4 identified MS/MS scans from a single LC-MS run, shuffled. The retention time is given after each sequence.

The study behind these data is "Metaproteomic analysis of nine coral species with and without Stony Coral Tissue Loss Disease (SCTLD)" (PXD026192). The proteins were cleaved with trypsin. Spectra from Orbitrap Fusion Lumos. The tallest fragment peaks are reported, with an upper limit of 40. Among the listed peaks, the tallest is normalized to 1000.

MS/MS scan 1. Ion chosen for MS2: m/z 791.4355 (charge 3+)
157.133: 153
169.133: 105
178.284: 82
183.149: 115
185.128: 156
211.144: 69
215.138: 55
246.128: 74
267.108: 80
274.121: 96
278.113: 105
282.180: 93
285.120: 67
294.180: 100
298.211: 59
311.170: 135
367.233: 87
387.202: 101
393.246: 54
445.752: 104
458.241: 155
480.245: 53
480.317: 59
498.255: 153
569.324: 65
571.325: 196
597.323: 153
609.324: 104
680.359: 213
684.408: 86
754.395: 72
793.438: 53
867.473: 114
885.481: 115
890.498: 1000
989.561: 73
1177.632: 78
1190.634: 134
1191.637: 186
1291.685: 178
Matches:
#1 AIIC[Carbamidomethyl]IISNPVNSTVPIASEVFK (confidence 99%)
What each peak is: {"y8+": 890.50, "y6+": 680.36, "b5+": 571.33, "y12+": 1291.69, "b2+": 185.13, "b4+": 458.24, "internal PIASE": 498.26, "a2+": 157.13, "internal PIASEV": 597.32, "internal NPV": 311.17, "b8+": 885.48, "internal PI-CO": 183.15, "b8-H2O+": 867.47, "y8++": 445.75, "y5+": 609.32, "internal IIC[Carbamidomethyl]": 387.20, "y2+": 294.18, "internal IC[Carbamidomethyl]": 274.12, "internal PIA": 282.18, "b6+": 684.41, "y11+": 1177.63, "internal IC[Carbamidomethyl]-CO": 246.13, "y9+": 989.56, "internal PI": 211.14, "b3+": 298.21, "y3+": 393.25, "y7+": 793.44}
RT: 66.7 min

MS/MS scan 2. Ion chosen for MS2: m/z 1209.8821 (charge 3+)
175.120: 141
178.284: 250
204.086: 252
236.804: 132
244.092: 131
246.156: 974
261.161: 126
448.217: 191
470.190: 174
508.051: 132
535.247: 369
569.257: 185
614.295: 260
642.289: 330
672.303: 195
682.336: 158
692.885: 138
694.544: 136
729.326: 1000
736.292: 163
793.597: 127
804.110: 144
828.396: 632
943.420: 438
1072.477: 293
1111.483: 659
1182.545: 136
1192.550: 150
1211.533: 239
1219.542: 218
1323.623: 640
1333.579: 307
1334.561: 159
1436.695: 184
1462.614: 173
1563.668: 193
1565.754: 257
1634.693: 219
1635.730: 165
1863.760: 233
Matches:
#1 FLDEHPGGEEVLLEQAGGDATENFEDVGHSSDAR (confidence 90%)
What each peak is: {"y7+": 729.33, "y2+": 246.16, "b10+": 1111.48, "b12+": 1323.62, "y8+": 828.40, "y9+": 943.42, "y5+": 535.25, "b5+": 642.29, "y12+": 1333.58, "y10+": 1072.48, "a5+": 614.30, "b14+": 1565.75, "y18+": 1863.76, "y15+": 1634.69, "y11+": 1219.54, "y6+": 672.30, "y14+": 1563.67, "y4+": 448.22, "internal PGGEEV": 569.26, "b13+": 1436.70, "internal PGGEE": 470.19, "y13+": 1462.61, "b25-NH3++": 1334.56, "b11-H2O+": 1192.55, "y1+": 175.12, "internal EN": 244.09, "b2+": 261.16}
RT: 52.4 min

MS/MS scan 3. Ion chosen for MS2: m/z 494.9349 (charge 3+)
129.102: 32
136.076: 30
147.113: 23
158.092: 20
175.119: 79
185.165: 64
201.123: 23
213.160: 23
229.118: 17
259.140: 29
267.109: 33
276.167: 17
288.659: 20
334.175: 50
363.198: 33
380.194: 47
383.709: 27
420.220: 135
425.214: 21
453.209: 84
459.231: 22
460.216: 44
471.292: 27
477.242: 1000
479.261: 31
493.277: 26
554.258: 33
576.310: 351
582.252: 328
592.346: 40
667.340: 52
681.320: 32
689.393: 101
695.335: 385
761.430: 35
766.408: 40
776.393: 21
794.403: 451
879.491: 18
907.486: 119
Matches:
#1 TDIHEVVLVGGSTR (confidence 99%)
What each peak is: {"y5+": 477.24, "b7+": 794.40, "b6+": 695.34, "y6+": 576.31, "y4+": 420.22, "b8+": 907.49, "y7+": 689.39, "y1+": 175.12, "internal VL-CO": 185.17, "a6+": 667.34, "internal IHE": 380.19, "y5-NH3+": 460.22, "a7+": 766.41, "internal HE": 267.11, "y3+": 363.20, "internal IHEV": 479.26, "y2-NH3+": 259.14, "internal DI-CO": 201.12, "internal VL": 213.16, "y5-H2O+": 459.23, "b7-H2O+": 776.39, "y1-NH3+": 158.09, "y6++": 288.66, "a8+": 879.49, "internal DI": 229.12, "y2+": 276.17}
RT: 37.6 min

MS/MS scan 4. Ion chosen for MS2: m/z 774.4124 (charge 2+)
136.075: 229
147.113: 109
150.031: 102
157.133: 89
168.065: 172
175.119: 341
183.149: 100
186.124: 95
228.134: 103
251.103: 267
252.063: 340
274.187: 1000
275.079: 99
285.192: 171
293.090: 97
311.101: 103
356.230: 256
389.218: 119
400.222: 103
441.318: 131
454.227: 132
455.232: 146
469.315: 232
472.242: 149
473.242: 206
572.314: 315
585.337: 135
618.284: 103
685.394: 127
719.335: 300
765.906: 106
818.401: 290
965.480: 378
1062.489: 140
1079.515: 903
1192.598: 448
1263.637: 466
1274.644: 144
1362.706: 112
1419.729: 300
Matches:
#1 KGVAINFVTNDDVR (confidence 99%)
What each peak is: {"y2+": 274.19, "y9+": 1079.52, "y11+": 1263.64, "y10+": 1192.60, "y8+": 965.48, "y1+": 175.12, "y6+": 719.34, "y13+": 1419.73, "y7+": 818.40, "b4+": 356.23, "b5+": 469.32, "b3+": 285.19, "b12+": 1274.64, "y9-NH3+": 1062.49, "a5+": 441.32, "y3+": 389.22, "y12+": 1362.71, "p-NH3++": 765.91, "y5+": 618.28, "internal IN": 228.13, "b2+": 186.12}
RT: 37.1 min